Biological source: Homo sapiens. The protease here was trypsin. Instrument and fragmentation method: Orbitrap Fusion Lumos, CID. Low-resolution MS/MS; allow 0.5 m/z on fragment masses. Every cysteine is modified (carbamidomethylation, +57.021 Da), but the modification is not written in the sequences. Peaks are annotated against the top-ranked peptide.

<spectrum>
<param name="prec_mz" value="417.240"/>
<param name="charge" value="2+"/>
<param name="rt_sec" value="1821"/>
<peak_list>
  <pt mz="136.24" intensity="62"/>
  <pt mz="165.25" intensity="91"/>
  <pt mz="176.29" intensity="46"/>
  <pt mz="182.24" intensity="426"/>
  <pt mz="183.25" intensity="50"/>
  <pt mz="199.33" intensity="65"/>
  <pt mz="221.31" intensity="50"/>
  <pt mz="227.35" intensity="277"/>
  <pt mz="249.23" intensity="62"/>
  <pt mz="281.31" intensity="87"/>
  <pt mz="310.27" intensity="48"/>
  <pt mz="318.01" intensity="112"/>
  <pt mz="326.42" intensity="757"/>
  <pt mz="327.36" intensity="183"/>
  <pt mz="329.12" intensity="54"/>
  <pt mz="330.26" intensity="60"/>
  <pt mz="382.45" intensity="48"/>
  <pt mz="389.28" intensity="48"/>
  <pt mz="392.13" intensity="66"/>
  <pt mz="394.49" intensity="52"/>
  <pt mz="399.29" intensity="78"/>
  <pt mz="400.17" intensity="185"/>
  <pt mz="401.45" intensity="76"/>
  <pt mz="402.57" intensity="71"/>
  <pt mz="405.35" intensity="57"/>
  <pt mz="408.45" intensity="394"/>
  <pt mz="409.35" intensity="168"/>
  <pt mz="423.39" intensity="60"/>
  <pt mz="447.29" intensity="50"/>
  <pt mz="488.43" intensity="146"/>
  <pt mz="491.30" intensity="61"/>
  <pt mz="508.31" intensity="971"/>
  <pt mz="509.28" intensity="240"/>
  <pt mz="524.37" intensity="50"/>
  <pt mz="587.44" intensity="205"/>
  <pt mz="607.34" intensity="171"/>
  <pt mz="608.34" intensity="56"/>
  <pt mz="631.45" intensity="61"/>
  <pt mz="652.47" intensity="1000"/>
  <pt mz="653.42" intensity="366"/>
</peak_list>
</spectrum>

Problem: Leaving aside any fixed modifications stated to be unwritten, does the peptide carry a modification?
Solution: No modification to report.

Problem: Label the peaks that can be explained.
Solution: 136.24 [immonium Y] | 182.24 [y1] | 199.33 [a2] | 227.35 [b2] | 310.27 [y2] | 326.42 [b3] | 405.35 [b4-H2O] | 408.45 [p-H2O 2+] | 423.39 [b4] | 491.30 [y4-NH3] | 508.31 [y4] | 509.28 [y4 isotope] | 524.37 [b5] | 607.34 [y5] | 608.34 [y5 isotope] | 652.47 [b6] | 653.42 [b6 isotope]

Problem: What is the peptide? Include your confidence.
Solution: LLVPTQY (fairly high)

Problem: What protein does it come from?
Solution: Insulin-like growth factor 2 mRNA-binding protein 1 (IGF2BP1, Q9NZI8), residues 200 to 206.

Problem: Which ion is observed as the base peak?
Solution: The signal at m/z 652.47 corresponds to b6, namely the first 6 residues (LLVPTQ), charge 1+.